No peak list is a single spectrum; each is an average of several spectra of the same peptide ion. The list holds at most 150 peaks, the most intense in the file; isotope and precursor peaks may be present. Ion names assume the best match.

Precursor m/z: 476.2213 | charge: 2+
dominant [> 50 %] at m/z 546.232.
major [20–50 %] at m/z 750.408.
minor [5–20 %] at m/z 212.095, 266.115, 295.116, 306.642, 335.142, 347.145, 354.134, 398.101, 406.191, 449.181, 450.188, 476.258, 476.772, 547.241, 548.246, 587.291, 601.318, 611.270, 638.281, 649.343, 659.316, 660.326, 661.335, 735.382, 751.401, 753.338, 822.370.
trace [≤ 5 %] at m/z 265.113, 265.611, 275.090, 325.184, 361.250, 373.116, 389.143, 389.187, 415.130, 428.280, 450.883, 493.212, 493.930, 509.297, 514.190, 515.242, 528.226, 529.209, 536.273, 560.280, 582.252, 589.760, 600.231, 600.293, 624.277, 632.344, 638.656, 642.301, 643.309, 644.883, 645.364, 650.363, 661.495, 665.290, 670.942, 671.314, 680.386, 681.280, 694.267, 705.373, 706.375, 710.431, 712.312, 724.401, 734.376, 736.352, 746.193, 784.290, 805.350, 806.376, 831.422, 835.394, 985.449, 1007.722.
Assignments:
a2 265.113
int IPN 325.184
y2 335.142
b3 406.191
y3 449.181
y4-H2O 528.226
y4-NH3 529.209
y4 546.232
y4 13C 547.241
y4 13C2 548.246
y5 659.316
y5 13C 660.326
y5 13C2 661.335
y6-NH3 805.350
y6 822.370
Sequence: EYIPNC[Carbamidomethyl]R [99%]
PTMs: carbamidomethylation on C6 | Calculated mass: 950.4280 Da | Explained intensity: 41% | Bond coverage: 5 of 6

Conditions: The origin of the sample is Zea mays. The peptide ions were fragmented by CID.